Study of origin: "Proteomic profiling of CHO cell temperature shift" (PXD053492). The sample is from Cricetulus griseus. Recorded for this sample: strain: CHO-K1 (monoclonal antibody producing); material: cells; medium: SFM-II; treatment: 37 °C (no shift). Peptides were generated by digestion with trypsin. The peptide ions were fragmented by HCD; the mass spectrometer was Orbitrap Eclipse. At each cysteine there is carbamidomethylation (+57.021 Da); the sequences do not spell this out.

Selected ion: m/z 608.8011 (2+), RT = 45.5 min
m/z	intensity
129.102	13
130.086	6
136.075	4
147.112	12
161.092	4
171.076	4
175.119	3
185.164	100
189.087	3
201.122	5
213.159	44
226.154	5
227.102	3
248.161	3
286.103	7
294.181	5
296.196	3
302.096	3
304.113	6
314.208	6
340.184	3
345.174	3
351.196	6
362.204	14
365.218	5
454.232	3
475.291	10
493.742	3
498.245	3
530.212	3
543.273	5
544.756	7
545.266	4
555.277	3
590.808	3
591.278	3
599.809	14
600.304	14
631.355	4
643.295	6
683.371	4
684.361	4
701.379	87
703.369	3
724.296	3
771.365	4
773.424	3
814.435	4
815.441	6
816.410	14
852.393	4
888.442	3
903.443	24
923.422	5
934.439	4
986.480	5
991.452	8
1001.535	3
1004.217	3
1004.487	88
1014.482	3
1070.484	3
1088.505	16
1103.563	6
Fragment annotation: 147.11 y1, 294.18 y2, 365.22 y3, 771.37 y7, 934.44 y8, 991.45 y9, 1088.51 y10, 544.76 y10++, 226.15 b2, 852.39 b8, 923.42 b9, 1070.48 b10, 129.10 y1-H2O, 130.09 y1-NH3, 136.08 immonium Y
Peptide call: KPGYGAYDAFK (prob. 0.99)
Modified residues: none; Chemical formula: C58H81N13O16; Mass error: -3.9 ppm; Matched intensity: 15%; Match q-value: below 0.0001; Protein match: Eukaryotic translation initiation factor 2 subunit 1 (Eif2s1, G3H1M4); Species: Cricetulus griseus; Observed mass: 1215.588 Da; Stretches of unproven order: G5-D8
Looks chimeric with: LVTSDPEINTK, 2+, precursor 608.82. Ions: 213.16 b2, 248.16 y2, 314.21 b3, 362.20 y3, 475.29 y4, 701.38 y6, 816.41 y7, 903.44 y8, 1004.49 y9, 1103.56 y10